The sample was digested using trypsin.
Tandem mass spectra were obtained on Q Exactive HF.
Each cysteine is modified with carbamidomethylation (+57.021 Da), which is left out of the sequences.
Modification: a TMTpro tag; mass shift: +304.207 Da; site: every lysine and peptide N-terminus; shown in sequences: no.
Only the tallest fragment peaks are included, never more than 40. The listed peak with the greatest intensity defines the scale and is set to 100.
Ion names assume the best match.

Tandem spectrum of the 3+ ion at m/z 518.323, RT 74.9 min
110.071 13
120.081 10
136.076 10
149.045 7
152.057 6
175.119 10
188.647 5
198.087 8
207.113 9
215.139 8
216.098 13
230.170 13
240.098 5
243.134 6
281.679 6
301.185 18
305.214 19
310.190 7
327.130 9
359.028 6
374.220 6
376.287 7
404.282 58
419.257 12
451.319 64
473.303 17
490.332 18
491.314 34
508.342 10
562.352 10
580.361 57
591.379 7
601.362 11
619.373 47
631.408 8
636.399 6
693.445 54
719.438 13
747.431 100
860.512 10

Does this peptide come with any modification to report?
None to report.

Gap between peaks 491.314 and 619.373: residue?
Subtraction gives 128.059, which matches the residue mass of glutamine (Q) (128.059).

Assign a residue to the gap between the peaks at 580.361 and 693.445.
Observed 113.084, residue mass 113.084, matched to leucine or isoleucine (L/I).

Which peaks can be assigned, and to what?
- 451.319: y1 +K
- 580.361: y2 +E
- 693.445: y3 +L
- 404.282: b1 +V
- 491.314: b2 +S
- 619.373: b3 +Q
- 747.431: b4 +Q
- 860.512: b5 +I
- 562.352: y2-H2O
- 281.679: y2-H2O²⁺
- 473.303: b2-H2O
- 601.362: b3-H2O
- 376.287: a1
- 591.379: a3
- 719.438: a4
- 198.087: internal SQ-H2O
- 215.139: internal LE-CO
- 216.098: internal SQ
- 243.134: internal LE
- 305.214: tag ion

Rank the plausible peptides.
VSQQILEK
Match probability: 0.99

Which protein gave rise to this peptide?
Complex I assembly factor ACAD9, mitochondrial (Acad9, B1WC61), residues 605 to 612 (other genes whose proteins hold it: 1).